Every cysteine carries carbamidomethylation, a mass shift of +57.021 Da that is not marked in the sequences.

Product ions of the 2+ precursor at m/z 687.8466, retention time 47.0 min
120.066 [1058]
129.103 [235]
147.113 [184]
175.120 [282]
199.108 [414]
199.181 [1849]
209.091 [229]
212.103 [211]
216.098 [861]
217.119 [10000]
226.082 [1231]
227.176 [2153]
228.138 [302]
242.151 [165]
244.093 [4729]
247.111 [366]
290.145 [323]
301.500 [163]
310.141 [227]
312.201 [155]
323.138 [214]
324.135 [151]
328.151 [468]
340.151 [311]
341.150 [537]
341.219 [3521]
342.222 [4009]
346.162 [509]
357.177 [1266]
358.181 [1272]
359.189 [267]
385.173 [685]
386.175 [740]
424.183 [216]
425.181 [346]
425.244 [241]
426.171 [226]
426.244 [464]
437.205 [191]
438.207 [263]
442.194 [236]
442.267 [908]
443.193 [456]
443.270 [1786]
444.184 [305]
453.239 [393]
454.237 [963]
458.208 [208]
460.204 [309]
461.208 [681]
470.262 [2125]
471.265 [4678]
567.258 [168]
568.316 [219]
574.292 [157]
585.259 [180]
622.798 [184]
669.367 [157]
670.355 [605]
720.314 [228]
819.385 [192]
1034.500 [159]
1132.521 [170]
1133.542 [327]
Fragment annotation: no assignments
Proposed peptides: none found
Observed mass: 1373.679 Da

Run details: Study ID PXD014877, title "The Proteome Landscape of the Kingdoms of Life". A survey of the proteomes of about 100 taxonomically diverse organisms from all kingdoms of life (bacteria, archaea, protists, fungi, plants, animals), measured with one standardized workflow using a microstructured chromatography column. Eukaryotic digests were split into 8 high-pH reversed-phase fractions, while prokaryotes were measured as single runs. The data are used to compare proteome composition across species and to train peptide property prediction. Sample details: organism: Gallus gallus; fraction: high-pH fraction 7. Enzymatic digestion was performed using trypsin. Acquisition details: instrument Q Exactive, fragmentation HCD.